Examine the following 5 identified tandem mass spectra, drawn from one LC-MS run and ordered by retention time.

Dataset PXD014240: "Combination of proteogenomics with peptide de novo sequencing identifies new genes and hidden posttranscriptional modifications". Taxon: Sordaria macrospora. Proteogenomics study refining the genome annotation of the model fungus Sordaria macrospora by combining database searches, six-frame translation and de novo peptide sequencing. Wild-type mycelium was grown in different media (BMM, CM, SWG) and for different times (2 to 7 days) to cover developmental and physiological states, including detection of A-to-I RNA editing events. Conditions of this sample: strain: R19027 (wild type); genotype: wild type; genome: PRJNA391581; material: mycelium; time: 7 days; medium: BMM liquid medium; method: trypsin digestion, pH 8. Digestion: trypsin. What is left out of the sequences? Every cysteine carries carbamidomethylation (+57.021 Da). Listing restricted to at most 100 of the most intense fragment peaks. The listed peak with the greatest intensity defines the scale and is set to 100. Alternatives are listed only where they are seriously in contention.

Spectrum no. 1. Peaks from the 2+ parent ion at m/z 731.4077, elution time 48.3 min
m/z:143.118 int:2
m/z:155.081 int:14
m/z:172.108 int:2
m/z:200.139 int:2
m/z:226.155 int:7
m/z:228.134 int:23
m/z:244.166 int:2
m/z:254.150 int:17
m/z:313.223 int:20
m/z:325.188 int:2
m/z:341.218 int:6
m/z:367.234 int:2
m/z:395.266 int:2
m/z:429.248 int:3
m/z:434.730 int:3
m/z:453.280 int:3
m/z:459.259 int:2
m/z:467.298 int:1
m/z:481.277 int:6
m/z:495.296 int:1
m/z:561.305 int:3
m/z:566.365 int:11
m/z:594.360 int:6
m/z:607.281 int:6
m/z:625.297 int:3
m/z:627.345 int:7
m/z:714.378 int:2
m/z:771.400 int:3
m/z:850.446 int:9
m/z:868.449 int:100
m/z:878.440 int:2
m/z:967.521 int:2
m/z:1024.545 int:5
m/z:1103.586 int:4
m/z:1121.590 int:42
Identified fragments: [(244.166, "y2 +PK"), (459.259, "y5 +GGT"), (627.345, "y7 +PA"), (714.378, "y8 +S"), (771.400, "y9 +G"), (868.449, "y10 +P"), (434.730, "y10++"), (967.521, "y11 +V"), (1024.545, "y12 +G"), (1121.590, "y13 +P"), (561.305, "y13++"), (228.134, "b3 +LGG"), (341.218, "b4 +L"), (495.296, "b6 +PG"), (594.360, "b7 +V"), (226.155, "y2-H2O"), (850.446, "y10-H2O"), (1103.586, "y13-H2O"), (143.118, "a2"), (200.139, "a3"), (313.223, "a4"), (467.298, "a6"), (566.365, "a7"), (155.081, "int PG"), (254.150, "int PGV"), (325.188, "int GGLP"), (367.234, "int LPGV")]
Plausible peptides:
1. LGGLPGVPGSPAGGTPK	99%
Calculated mass: 1460.7987 Da | Explained intensity: 92% | Measured neutral mass: 1460.801 Da | Residues whose order the peaks leave open: L1-G3, P11-A12, G13-T15, P16-K17

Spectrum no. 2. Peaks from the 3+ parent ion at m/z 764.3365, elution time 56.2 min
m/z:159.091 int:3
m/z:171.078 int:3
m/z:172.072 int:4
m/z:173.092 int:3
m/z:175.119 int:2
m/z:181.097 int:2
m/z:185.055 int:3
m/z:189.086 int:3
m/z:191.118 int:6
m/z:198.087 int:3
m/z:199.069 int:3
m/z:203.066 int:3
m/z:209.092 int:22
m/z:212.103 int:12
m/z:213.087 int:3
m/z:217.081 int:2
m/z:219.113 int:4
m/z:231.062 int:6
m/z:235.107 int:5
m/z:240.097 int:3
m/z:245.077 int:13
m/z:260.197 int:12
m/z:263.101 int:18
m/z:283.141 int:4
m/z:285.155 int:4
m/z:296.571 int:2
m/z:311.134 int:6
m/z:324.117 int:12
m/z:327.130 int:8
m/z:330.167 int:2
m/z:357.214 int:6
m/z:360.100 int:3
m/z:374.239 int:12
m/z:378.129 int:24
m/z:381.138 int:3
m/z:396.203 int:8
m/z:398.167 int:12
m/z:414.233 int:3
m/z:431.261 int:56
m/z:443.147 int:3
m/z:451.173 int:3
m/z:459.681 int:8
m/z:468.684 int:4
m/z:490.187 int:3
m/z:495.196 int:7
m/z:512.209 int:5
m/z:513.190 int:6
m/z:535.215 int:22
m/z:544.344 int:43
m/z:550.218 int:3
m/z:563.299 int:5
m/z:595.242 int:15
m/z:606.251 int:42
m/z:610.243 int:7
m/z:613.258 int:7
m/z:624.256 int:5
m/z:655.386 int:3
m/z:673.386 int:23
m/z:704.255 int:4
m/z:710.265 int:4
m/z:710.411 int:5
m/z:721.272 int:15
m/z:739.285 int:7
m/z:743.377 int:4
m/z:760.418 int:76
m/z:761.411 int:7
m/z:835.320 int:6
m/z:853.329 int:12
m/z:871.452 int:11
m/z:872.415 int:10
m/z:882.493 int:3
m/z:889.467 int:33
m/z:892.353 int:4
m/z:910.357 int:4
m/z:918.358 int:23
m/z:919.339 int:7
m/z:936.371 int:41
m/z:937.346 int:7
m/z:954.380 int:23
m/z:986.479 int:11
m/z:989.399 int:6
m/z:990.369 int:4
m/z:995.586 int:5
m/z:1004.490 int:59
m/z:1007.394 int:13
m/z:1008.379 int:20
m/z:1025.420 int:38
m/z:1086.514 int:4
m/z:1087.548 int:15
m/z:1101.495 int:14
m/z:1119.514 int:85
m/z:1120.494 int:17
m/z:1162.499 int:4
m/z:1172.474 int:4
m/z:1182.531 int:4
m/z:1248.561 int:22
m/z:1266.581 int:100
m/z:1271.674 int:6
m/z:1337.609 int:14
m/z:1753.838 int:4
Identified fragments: [(260.197, "y2 +LK"), (374.239, "y3 +N"), (431.261, "y4 +G"), (544.344, "y5 +L"), (673.386, "y6 +E"), (760.418, "y7 +S"), (889.467, "y8 +E"), (1004.490, "y9 +D"), (1119.514, "y10 +D"), (1266.581, "y11 +F"), (1337.609, "y12 +A"), (624.256, "b6"), (739.285, "b7 +D"), (853.329, "b8 +N"), (954.380, "b9 +T"), (1025.420, "b10 +A"), (1172.474, "b11 +F"), (357.214, "y3-NH3"), (414.233, "y4-NH3"), (871.452, "y8-H2O"), (986.479, "y9-H2O"), (1101.495, "y10-H2O"), (1248.561, "y11-H2O"), (209.092, "b2-H2O"), (324.117, "b3-H2O"), (535.215, "b5-H2O"), (606.251, "b6-H2O"), (721.272, "b7-H2O"), (835.320, "b8-H2O"), (936.371, "b9-H2O"), (937.346, "b9-NH3"), (1007.394, "b10-H2O"), (1008.379, "b10-NH3"), (172.072, "int GN"), (173.092, "int TA"), (189.086, "int ES-CO"), (191.118, "int AF-CO"), (199.069, "int ES-H2O"), (203.066, "int DD-CO"), (212.103, "int PN"), (213.087, "int PD"), (217.081, "int ES"), (219.113, "int AF"), (231.062, "int DD"), (235.107, "int FD-CO"), (245.077, "int DE"), (263.101, "int FD"), (283.141, "int PNA"), (285.155, "int LGN"), (327.130, "int DPN"), (330.167, "int SEL"), (360.100, "int DDE"), (378.129, "int FDD"), (398.167, "int DPNA"), (512.209, "int PNADN"), (610.243, "int PDPNAD"), (613.258, "int PNADNT")]
Plausible peptides:
1. EPDPNADNTAFDDESELGNLK	99%
Calculated mass: 2289.9873 Da | Explained intensity: 81% | Measured neutral mass: 2289.988 Da | Residues whose order the peaks leave open: E1-A6, L20-K21

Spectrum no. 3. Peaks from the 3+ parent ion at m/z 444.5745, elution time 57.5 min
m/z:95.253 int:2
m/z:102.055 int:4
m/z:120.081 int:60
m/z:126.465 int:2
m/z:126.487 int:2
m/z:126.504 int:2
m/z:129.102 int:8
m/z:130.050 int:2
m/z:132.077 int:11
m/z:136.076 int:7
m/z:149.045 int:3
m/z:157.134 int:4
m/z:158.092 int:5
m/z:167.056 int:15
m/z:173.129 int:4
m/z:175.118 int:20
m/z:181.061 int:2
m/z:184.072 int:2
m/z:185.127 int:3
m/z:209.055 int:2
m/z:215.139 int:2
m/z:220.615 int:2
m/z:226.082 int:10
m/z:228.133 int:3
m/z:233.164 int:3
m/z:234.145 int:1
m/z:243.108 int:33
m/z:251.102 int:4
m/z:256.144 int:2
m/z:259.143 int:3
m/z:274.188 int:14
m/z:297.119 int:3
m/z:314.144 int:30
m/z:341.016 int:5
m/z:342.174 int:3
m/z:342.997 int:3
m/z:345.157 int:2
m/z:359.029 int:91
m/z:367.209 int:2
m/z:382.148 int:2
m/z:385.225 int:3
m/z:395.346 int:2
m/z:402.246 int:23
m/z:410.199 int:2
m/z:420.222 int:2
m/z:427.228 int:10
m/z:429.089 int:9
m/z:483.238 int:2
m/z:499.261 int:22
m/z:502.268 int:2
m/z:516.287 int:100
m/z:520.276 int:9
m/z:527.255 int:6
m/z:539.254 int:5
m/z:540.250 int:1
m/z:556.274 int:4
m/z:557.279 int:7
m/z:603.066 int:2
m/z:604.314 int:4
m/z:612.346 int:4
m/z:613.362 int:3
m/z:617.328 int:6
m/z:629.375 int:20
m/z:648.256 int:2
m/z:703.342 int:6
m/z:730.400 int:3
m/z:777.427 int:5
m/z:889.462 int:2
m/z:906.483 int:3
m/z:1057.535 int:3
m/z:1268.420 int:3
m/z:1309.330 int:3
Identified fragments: [(175.118, "y1 +R"), (274.188, "y2 +V"), (402.246, "y3 +Q"), (516.287, "y4 +N"), (629.375, "y5 +L"), (243.108, "b2 +NQ"), (314.144, "b3 +A"), (427.228, "b4 +L"), (556.274, "b5 +E"), (703.342, "b6 +F"), (158.092, "y1-NH3"), (385.225, "y3-NH3"), (499.261, "y4-NH3"), (612.346, "y5-NH3"), (226.082, "b2-NH3"), (297.119, "b3-NH3"), (410.199, "b4-NH3"), (539.254, "b5-NH3"), (157.134, "int AL-CO"), (185.127, "int AL"), (228.133, "int LN"), (102.055, "immonium E"), (120.081, "immonium F")]
Plausible peptides:
1. NQALEFLNQVR	99%
Calculated mass: 1330.6993 Da | Explained intensity: 59% | Measured neutral mass: 1330.702 Da | Residues whose order the peaks leave open: N1-Q2

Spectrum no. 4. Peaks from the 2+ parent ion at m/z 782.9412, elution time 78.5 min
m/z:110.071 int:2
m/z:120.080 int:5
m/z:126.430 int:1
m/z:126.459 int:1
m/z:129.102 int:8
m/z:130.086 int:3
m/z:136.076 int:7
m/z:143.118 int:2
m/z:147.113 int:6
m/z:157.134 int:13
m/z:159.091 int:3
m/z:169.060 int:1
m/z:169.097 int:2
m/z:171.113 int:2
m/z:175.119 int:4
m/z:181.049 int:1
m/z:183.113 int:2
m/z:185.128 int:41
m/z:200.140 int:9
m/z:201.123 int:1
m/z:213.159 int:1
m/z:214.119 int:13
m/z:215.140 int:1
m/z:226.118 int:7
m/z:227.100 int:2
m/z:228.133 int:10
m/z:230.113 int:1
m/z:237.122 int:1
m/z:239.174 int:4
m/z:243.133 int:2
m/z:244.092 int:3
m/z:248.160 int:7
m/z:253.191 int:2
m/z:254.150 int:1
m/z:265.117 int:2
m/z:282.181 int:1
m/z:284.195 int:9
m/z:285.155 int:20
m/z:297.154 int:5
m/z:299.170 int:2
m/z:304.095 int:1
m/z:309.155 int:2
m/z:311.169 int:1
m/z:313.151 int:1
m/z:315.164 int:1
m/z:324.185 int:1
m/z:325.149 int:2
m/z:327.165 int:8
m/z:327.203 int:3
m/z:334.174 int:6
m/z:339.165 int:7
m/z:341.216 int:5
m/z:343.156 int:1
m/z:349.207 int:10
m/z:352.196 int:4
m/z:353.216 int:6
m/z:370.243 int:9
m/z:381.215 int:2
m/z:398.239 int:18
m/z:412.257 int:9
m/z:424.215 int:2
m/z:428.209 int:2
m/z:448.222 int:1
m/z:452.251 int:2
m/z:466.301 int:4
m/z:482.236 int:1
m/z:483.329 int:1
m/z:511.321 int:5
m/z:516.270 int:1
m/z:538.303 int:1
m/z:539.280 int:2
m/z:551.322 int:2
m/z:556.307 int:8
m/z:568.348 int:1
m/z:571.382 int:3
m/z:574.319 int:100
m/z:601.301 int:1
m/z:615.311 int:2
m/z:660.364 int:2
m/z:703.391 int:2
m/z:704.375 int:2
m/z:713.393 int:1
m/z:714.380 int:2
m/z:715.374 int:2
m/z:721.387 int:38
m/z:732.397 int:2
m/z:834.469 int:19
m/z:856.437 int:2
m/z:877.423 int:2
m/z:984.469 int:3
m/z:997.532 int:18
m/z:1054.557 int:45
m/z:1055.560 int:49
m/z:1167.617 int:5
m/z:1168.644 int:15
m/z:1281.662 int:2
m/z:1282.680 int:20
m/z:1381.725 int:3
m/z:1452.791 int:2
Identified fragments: [(147.113, "y1 +K"), (248.160, "y2 +T"), (349.207, "y3 +T"), (574.319, "y5 +PQ"), (721.387, "y6 +F"), (834.469, "y7 +L"), (997.532, "y8 +Y"), (1054.557, "y9 +G"), (185.128, "b2 +IA"), (284.195, "b3 +V"), (398.239, "b4 +N"), (511.321, "b5 +L"), (568.348, "b6 +G"), (129.102, "y1-H2O"), (130.086, "y1-NH3"), (556.307, "y5-H2O"), (381.215, "b4-NH3"), (551.322, "b6-NH3"), (713.393, "b7-H2O"), (714.380, "b7-NH3"), (157.134, "a2"), (370.243, "a4"), (483.329, "a5"), (143.118, "int AV-CO"), (171.113, "int AV"), (200.140, "int NL-CO"), (214.119, "int VN"), (226.118, "int PQ"), (228.133, "int NL"), (230.113, "int QT"), (285.155, "int AVN"), (309.155, "int PQT-H2O"), (327.165, "int PQT"), (327.203, "int VNL"), (334.174, "int LGY"), (120.080, "immonium F"), (136.076, "immonium Y"), (1055.560, "y9 M+1")]
Plausible peptides:
1. IAVNLGYLFPQTTK	99%
Calculated mass: 1563.8661 Da | Explained intensity: 75% | Measured neutral mass: 1563.868 Da | Residues whose order the peaks leave open: I1-A2, P10-Q11

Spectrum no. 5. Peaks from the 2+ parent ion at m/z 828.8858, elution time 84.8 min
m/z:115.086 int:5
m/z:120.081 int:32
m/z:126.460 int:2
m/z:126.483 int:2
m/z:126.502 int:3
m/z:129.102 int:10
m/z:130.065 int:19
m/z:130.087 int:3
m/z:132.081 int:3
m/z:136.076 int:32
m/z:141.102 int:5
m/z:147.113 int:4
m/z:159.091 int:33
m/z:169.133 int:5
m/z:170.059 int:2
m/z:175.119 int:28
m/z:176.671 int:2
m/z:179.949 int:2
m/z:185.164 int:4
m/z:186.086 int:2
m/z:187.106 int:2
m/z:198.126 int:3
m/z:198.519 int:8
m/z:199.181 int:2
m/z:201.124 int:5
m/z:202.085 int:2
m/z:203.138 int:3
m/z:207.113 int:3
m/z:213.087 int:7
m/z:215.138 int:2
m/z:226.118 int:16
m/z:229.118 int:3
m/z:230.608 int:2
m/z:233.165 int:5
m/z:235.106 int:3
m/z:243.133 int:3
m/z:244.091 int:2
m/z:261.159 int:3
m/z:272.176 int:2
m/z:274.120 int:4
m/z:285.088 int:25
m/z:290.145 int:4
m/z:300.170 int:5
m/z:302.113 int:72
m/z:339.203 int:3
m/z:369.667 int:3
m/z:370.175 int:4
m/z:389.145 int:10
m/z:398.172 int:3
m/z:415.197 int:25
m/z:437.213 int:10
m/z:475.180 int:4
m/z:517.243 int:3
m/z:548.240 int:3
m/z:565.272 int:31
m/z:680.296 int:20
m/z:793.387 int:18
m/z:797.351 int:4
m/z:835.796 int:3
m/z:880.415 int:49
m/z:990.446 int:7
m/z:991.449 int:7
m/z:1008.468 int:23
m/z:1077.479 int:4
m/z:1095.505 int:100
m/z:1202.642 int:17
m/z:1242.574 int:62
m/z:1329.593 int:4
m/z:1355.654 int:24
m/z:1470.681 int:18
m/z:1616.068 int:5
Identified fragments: [(175.119, "y1 +R"), (290.145, "y2 +D"), (437.213, "y3 +F"), (565.272, "y4 +Q"), (680.296, "y5 +D"), (793.387, "y6 +L"), (880.415, "y7 +S"), (1008.468, "y8 +Q"), (1095.505, "y9 +S"), (1242.574, "y10 +F"), (1355.654, "y11 +L"), (1470.681, "y12 +D"), (302.113, "b2 +WD"), (415.197, "b3 +L"), (548.240, "y4-NH3"), (991.449, "y8-NH3"), (274.120, "a2"), (201.124, "int SL"), (207.113, "int FS-CO"), (229.118, "int DL"), (233.165, "int LF-CO"), (235.106, "int FS"), (244.091, "int DQ"), (261.159, "int LF"), (120.081, "immonium F"), (159.091, "immonium W")]
Plausible peptides:
1. WDLFSQSLDQFDR	99%
Calculated mass: 1655.7580 Da | Explained intensity: 69% | Measured neutral mass: 1655.757 Da | Residues whose order the peaks leave open: none